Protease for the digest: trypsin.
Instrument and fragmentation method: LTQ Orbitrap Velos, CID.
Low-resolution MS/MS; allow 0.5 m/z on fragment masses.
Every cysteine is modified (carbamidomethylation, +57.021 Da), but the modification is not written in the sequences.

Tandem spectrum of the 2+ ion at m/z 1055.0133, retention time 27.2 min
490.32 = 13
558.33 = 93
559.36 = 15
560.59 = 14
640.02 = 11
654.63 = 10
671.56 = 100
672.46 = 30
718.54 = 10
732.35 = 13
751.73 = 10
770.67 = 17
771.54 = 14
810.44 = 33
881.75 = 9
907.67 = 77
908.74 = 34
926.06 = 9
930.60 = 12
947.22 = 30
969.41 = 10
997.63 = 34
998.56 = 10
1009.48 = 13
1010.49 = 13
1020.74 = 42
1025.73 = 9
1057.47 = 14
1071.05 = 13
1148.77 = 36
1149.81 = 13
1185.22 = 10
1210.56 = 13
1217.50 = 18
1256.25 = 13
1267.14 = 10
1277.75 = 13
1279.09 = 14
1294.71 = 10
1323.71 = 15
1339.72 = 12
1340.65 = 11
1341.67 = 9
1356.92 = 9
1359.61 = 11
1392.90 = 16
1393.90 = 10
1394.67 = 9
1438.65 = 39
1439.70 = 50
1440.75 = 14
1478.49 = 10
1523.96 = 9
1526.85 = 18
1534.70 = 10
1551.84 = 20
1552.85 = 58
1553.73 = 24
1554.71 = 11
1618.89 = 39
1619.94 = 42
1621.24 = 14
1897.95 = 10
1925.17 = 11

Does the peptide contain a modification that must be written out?
Modified: yes (a heavy SILAC label on R17).

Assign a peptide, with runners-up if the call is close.
DTNCPEDEQLHVLPLYR(+10.01) (0.99)

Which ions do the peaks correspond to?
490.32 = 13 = none
558.33 = 93 = y4+
559.36 = 15 = y4+ isotope
560.59 = 14 = none
640.02 = 11 = none
654.63 = 10 = none
671.56 = 100 = y5+
672.46 = 30 = y5+ isotope
718.54 = 10 = none
732.35 = 13 = none
751.73 = 10 = none
770.67 = 17 = y6+
771.54 = 14 = none
810.44 = 33 = none
881.75 = 9 = none
907.67 = 77 = y7+
908.74 = 34 = y7+ isotope
926.06 = 9 = none
930.60 = 12 = none
947.22 = 30 = y15++
969.41 = 10 = none
997.63 = 34 = y16++
998.56 = 10 = none
1009.48 = 13 = none
1010.49 = 13 = none
1020.74 = 42 = y8+
1025.73 = 9 = none
1057.47 = 14 = none
1071.05 = 13 = none
1148.77 = 36 = y9+
1149.81 = 13 = y9+ isotope
1185.22 = 10 = none
1210.56 = 13 = none
1217.50 = 18 = none
1256.25 = 13 = none
1267.14 = 10 = none
1277.75 = 13 = y10+
1279.09 = 14 = none
1294.71 = 10 = none
1323.71 = 15 = none
1339.72 = 12 = b11+
1340.65 = 11 = b11+ isotope
1341.67 = 9 = none
1356.92 = 9 = none
1359.61 = 11 = none
1392.90 = 16 = y11+
1393.90 = 10 = y11+ isotope
1394.67 = 9 = none
1438.65 = 39 = b12+
1439.70 = 50 = none
1440.75 = 14 = none
1478.49 = 10 = none
1523.96 = 9 = none
1526.85 = 18 = none
1534.70 = 10 = b13-NH3+
1551.84 = 20 = b13+
1552.85 = 58 = none
1553.73 = 24 = none
1554.71 = 11 = none
1618.89 = 39 = y13+
1619.94 = 42 = y13+ isotope
1621.24 = 14 = none
1897.95 = 10 = none
1925.17 = 11 = none

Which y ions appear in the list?
y4, y5, y6, y7, y8, y9, y10, y11, y13, y15 and y16.